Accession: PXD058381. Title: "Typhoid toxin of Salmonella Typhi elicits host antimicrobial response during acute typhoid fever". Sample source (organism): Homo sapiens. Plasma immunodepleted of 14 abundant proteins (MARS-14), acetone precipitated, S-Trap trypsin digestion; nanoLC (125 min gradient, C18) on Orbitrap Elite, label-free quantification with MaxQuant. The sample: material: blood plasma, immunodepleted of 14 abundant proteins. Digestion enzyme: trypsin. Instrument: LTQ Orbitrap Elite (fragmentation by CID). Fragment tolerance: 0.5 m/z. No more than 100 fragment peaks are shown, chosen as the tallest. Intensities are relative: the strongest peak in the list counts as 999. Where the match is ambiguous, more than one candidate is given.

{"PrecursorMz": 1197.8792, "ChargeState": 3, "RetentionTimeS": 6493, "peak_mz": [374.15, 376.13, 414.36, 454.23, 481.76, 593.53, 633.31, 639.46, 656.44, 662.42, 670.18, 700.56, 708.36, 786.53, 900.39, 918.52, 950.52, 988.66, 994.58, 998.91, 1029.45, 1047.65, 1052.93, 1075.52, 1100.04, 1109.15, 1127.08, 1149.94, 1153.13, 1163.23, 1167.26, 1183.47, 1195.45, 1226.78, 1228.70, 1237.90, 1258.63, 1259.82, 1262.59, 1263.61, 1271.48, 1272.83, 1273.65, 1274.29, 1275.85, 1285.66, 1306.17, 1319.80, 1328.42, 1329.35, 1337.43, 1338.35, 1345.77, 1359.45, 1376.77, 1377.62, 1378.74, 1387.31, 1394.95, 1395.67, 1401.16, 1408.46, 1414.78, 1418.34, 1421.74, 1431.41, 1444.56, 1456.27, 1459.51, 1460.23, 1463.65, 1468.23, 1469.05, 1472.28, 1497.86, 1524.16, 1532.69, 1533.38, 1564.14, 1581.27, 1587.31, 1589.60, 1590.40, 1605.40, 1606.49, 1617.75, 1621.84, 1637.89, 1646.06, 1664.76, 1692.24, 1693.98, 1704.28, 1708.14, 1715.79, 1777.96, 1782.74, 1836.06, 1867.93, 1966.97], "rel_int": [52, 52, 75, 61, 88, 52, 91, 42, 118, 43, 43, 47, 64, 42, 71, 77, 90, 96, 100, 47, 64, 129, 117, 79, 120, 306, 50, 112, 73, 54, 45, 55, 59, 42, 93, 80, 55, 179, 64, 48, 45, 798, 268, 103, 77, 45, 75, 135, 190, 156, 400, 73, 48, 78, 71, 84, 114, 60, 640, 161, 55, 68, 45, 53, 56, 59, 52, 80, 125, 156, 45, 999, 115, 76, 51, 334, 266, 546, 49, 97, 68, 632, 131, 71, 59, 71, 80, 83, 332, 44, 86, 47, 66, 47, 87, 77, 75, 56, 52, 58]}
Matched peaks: [(633.31, "y5"), (1258.63, "y10"), (1414.78, "y11 +R"), (994.58, "y16++"), (1109.15, "y18++ +ND"), (1272.83, "y21++ +PTE"), (1337.43, "y22++ +E"), (1394.95, "y23++ +D"), (1468.23, "y24++ +F"), (1532.69, "y25++ +E"), (1589.60, "y26++ +L"), (1646.06, "y27++ +I"), (414.36, "b3 +WNI"), (656.44, "b5 +LE"), (918.52, "b7 +FD"), (1047.65, "b8 +E"), (1167.26, "b19++"), (1378.74, "b22++ +PYY"), (1100.04, "y18-H2O++"), (900.39, "b7-H2O"), (1228.70, "b10-NH3"), (1328.42, "y22-H2O++ or y22-NH3++"), (1524.16, "y25-NH3++ or y25-H2O++")]
Sequence: WNILEFDEPTENDAQC[+57.0215]LTRPYYSDVDIMR at M+1, 0.85
Modifications: carbamidomethylation on C16
Elemental formula: C157H232N40O53S2
Calculated mass: 3589.6130 Da
Intensity explained: 49%
Cleavages seen: 13 of 28
Protein match: Coagulation factor V (F5, P12259)
Location: 485-513
Species: Homo sapiens
Measured neutral mass: 3590.616 Da (M+1 peak)
Residues the ladder does not order: W1-N2, P9-E11, N12-D13, A14-T18, P20-Y22, S23-D24, V25-R29